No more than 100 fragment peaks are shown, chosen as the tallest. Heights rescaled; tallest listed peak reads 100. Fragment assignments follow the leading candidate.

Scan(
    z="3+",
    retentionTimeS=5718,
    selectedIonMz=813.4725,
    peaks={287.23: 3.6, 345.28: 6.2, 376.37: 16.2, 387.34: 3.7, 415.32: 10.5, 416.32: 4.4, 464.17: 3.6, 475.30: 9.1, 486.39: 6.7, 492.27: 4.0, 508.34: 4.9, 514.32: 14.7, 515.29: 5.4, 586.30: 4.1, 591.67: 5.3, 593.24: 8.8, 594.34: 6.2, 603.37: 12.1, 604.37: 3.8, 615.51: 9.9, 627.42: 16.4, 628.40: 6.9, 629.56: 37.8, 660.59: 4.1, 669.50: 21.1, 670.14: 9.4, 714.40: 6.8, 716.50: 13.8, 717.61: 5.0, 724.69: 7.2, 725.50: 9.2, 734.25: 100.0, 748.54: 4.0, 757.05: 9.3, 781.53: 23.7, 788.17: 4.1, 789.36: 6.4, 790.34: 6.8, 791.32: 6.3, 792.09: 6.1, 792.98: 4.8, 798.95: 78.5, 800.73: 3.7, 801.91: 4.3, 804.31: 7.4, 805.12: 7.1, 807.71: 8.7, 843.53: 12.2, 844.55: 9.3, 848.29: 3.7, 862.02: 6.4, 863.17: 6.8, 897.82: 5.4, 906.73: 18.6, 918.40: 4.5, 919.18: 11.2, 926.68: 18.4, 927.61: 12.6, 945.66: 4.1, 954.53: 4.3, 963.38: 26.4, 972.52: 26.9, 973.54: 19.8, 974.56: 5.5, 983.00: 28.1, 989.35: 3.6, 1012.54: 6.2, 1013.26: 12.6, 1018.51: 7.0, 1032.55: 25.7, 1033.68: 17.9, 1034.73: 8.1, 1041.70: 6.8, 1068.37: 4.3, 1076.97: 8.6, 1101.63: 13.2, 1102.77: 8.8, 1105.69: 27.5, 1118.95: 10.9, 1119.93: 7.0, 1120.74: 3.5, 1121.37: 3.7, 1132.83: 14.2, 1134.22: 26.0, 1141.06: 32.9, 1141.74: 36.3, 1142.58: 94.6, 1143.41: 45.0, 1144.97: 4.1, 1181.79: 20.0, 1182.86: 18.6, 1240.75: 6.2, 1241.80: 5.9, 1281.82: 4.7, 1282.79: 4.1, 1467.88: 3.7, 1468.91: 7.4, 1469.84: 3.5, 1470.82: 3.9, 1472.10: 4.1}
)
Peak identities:
- y1, 376.37
- y2, 475.30
- y3, 603.37
- y4, 716.50
- y6, 926.68
- y9, 1181.79
- y11++, 734.25
- y12++, 798.95
- y13++, 863.17
- y14++, 906.73
- y15++, 963.38
- y16++, 1012.54
- y17++, 1076.97
- b1, 287.23
- b2, 415.32
- b3, 514.32
- b4, 627.42
- b5, 714.40
- b6, 843.53
- b7, 972.52
- b8, 1101.63
- b9++, 629.56
- b12++, 757.05
- b14++, 862.02
- b16++, 983.00
- b17++, 1032.55
- a2, 387.34
- a3, 486.39
- prec-H2O+++, 807.71
- b3 13C, 515.29
- y3 13C, 604.37
- b4 13C, 628.40
- y4 13C, 717.61
- y6 13C, 927.61
- b7 13C, 973.54
- b8 13C, 1102.77
- y9 13C, 1182.86
ID: (tmt)-GQVISEEQ(deam)RPGTPLLQVK(tmt) (confident, 98%)
Mods: a TMT 6/10/11-plex tag on the N-terminus, deamidation on Q8 and a TMT 6/10/11-plex tag on K18
Monoisotopic mass: 2437.3946 Da
Matched intensity: 50%
Bond coverage: 14 of 17
Observed mass: 2437.396 Da

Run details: Sample from Paratrimastix pyriformis. The sample was digested using trypsin. MS2 spectra: CID, acquired on Orbitrap Fusion. MS2 resolution: low (0.5 m/z tolerance).